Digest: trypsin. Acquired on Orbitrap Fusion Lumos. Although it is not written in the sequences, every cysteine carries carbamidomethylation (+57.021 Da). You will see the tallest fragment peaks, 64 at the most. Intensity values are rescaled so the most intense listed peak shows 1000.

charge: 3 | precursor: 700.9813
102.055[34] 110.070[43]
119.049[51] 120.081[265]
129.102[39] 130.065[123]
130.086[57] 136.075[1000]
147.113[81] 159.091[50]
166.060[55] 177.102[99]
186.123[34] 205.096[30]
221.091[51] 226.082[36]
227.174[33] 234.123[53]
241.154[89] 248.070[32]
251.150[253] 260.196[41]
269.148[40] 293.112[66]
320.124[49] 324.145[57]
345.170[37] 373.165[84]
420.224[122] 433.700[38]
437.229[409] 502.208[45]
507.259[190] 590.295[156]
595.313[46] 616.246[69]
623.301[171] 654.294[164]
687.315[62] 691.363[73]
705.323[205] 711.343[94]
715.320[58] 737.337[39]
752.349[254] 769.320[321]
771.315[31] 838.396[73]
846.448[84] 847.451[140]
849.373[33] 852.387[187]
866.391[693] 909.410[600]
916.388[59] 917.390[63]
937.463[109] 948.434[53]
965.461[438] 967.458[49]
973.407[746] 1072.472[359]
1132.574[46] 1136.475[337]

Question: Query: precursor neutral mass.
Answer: M = (m/z − 1.00728) × 3 = 2099.922 Da.

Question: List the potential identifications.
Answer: IHWWENVYGFDM[+15.9949]SCIK (confidence 99%)

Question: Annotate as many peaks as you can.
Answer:
  102.06 E immonium
  110.07 H immonium
  120.08 F immonium
  129.10 y1-H2O
  130.09 y1-NH3
  136.08 Y immonium
  147.11 y1
  159.09 W immonium
  177.10 int. GF-CO
  205.10 int. GF
  221.09 int. YG
  248.07 int. SC
  251.15 b2
  260.20 y2
  320.12 int. GFD
  324.15 int. HW
  345.17 int. WW-CO
  373.17 int. WW
  420.22 y3
  433.70 b6^2
  437.23 b3
  502.21 int. WWE
  507.26 y4
  590.30 y5-CH4SO
  595.31 a4
  616.25 int. WWEN
  623.30 b4
  654.29 y5
  705.32 y6-CH4SO
  715.32 b11-H2O^2
  752.35 b5
  769.32 y6
  838.40 a6
  849.37 b6-NH3
  852.39 y7-CH4SO
  866.39 b6
  909.41 y8-CH4SO
  916.39 y7
  917.39 y14-NH3^2
  937.46 a7
  948.43 b7-NH3
  965.46 b7
  973.41 y8
  1072.47 y9-CH4SO
  1136.48 y9

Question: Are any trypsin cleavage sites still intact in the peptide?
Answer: None were missed.